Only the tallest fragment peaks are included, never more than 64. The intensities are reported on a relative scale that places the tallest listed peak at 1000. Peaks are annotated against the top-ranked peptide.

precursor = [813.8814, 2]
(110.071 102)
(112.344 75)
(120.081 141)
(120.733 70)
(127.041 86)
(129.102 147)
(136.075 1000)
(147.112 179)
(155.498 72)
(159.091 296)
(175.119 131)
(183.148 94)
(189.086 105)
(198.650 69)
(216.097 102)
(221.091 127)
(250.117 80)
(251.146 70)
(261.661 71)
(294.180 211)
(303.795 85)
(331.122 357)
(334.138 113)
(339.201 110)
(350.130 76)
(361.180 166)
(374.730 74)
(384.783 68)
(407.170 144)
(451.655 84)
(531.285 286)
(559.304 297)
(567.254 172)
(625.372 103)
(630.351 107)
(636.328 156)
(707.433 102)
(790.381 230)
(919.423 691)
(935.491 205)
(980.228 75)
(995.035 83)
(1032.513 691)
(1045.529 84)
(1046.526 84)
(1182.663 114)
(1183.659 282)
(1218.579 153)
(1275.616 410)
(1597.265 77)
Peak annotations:
136.075 → Y immonium
159.091 → W immonium
175.119 → y1
189.086 → b2
221.091 → int. YG
334.138 → b3-18
361.180 → y3
407.170 → int. YGW
531.285 → y5
630.351 → y6
790.381 → y7
919.423 → y8
1032.513 → y9
1218.579 → y10
1275.616 → y11
Proposed peptide: TSYGWIEC[+57.0215]VGIADR
Reliability: almost certain, 99%
Next best: n/a
Modifications: carbamidomethylation on C8
Molecular formula: C71H107N19O23S
Theoretical neutral mass: 1625.7508 Da
Backbone bonds with an ion: 10 of 13
Source protein: Glycine--tRNA ligase (LOC116287542, A0A6P8H396)
Location: 455-468
Neutral mass: 1625.748 Da

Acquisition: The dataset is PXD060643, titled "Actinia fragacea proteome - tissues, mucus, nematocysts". The sample derives from Actinia fragacea. Experimental condition: extract: SDT buffer protein extract, trypsin digest. Proteolysis: trypsin. Spectrometer: Q Exactive HF.